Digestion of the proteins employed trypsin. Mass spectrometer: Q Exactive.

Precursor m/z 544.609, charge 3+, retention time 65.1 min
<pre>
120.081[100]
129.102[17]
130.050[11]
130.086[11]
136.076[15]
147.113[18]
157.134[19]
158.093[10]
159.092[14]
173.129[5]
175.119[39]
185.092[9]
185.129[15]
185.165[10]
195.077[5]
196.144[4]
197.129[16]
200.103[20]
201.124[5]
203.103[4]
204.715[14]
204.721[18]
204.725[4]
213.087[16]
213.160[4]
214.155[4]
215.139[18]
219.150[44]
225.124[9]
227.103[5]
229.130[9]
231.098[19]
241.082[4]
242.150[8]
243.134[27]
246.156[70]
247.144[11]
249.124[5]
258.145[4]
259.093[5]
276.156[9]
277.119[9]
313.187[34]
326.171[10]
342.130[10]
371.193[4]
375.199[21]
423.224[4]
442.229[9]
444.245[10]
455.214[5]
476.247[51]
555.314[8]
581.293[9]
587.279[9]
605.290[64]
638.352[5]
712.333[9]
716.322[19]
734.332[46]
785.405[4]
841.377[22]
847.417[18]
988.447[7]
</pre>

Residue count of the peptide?
14 amino acid residues.

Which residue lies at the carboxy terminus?
It is arginine (R).

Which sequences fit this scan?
{"IAQLETELEETEAR": 0.99}

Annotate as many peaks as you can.
175.119 y(1) +R
246.156 y(2) +A
375.199 y(3) +E
476.247 y(4) +T
605.290 y(5) +E
734.332 y(6) +E
847.417 y(7) +L
185.129 b(2) +IA
313.187 b(3) +Q
555.314 b(5) +LE
785.405 b(7) +TE
158.093 y(1)-NH3
229.130 y(2)-NH3
587.279 y(5)-H2O
716.322 y(6)-H2O
638.352 b(6)-H2O
157.134 a(2)
200.103 AQ internal
203.103 ET-CO internal
213.087 ET-H2O internal
214.155 QL-CO internal
215.139 LE-CO internal
225.124 LE-H2O internal
231.098 ET internal
241.082 EE-H2O internal
242.150 QL internal
243.134 LE internal
259.093 EE internal
371.193 QLE internal
442.229 AQLE internal

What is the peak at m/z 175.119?
The ion observed at m/z 175.119 is y(1). It represents the last residue (R), charge 1+.

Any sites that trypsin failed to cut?
It has none.

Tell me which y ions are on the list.
y1, y2, y3, y4, y5, y6 and y7.